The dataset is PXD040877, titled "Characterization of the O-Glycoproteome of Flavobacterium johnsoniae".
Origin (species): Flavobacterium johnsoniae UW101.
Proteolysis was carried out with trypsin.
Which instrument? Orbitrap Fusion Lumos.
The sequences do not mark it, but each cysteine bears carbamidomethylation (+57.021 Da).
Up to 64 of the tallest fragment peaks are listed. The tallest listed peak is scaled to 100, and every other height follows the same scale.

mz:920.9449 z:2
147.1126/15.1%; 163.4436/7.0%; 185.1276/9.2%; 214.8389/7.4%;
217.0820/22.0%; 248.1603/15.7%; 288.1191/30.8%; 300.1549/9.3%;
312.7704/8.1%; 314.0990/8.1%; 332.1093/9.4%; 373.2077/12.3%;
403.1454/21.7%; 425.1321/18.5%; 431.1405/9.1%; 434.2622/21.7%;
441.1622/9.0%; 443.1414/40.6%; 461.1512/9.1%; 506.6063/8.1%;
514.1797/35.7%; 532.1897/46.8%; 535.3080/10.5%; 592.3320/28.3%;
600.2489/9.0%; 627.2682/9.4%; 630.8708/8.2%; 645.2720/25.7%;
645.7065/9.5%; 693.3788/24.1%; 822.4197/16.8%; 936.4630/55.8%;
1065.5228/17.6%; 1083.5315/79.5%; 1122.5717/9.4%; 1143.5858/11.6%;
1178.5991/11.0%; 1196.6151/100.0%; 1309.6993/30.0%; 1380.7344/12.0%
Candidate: EDTDAIIFNETGTSVTK
Assignment confidence: 0.99
PTMs: none
Theoretical neutral mass: 1839.8738 Da
Backbone bonds with an ion: 12 of 16
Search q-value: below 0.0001
Protein: Hypothetical lipoprotein (Fjoh_2499, A5FGZ0)
Protein positions: 61-77
Organism: Flavobacterium johnsoniae
Order taken from the database: E1-D4, S14-V15
Annotated peaks:
1196.62  y11
1083.53  y10
936.46  y9
532.19  b5
443.14  b4-H2O
514.18  b5-H2O
288.12  int. TDA
1309.70  y12
592.33  y6
645.27  b6
693.38  y7
217.08  a2
434.26  y4
403.15  int. DTDA
1065.52  y10-H2O
822.42  y8
248.16  y2
147.11  y1
1380.73  y13
1178.60  y11-H2O
535.31  y5
332.11  int. DTD
627.27  b6-H2O
300.15  int. DAI
185.13  int. AI
461.15  b4
314.10  int. DTD-H2O